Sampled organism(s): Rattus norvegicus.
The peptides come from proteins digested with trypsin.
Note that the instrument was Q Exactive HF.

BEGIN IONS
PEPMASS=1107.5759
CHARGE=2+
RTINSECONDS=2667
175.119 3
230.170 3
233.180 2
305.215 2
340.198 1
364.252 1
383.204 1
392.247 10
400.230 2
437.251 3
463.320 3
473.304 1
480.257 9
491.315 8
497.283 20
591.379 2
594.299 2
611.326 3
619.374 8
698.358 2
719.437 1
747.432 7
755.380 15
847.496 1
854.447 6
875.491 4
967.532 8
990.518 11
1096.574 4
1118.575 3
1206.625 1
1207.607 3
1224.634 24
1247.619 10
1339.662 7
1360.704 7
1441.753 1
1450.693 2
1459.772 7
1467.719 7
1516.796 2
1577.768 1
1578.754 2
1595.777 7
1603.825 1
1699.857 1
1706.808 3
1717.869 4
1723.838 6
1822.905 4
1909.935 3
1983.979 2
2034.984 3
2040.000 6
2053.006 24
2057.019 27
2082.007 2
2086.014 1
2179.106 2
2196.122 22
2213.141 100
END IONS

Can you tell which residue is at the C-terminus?
R, that is, arginine.

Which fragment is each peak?
175.12: y1 +R, 400.23: y3 +PQ, 497.28: y4 +P, 611.33: y5 +N, 698.36: y6 +S, 755.38: y7 +G, 854.45: y8 +V, 967.53: y9 +L, 1096.57: y10 +E, 1224.63: y11 +Q, 1339.66: y12 +D, 1467.72: y13 +Q, 1595.78: y14 +Q, 1723.84: y15 +Q, 1822.91: y16 +V, 392.25: b1 +[+304.2071]-S, 491.32: b2 +V, 619.37: b3 +Q, 747.43: b4 +Q, 875.49: b5 +Q, 990.52: b6 +D, 1118.58: b7 +Q, 1247.62: b8 +E, 1360.70: b9 +L, 1459.77: b10 +V, 1516.80: b11 +G, 1603.83: b12 +S, 1717.87: b13 +N, 383.20: y3-NH3, 480.26: y4-NH3, 594.30: y5-NH3, 1206.63: y11-H2O, 1207.61: y11-NH3, 1450.69: y13-NH3, 1577.77: y14-H2O, 1578.75: y14-NH3, 1706.81: y15-NH3, 473.30: b2-H2O, 1441.75: b10-H2O, 1699.86: b13-H2O, 364.25: a1, 463.32: a2, 591.38: a3, 719.44: a4, 847.50: a5, 305.22: cleaved tag

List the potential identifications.
[+304.2071]-SVQQQDQELVGSNPPQR, 99%

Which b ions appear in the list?
b1, b2, b3, b4, b5, b6, b7, b8, b9, b10, b11, b12 and b13.

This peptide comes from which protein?
Isoform DPPX-S of A-type potassium channel modulatory protein DPP6 (Dpp6, P46101-2), residues 13 to 29; number of other genes with the same peptide: 2.

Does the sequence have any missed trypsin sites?
Zero missed sites.

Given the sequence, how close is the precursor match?
Expected m/z 1107.5753; deviation +0.5 ppm.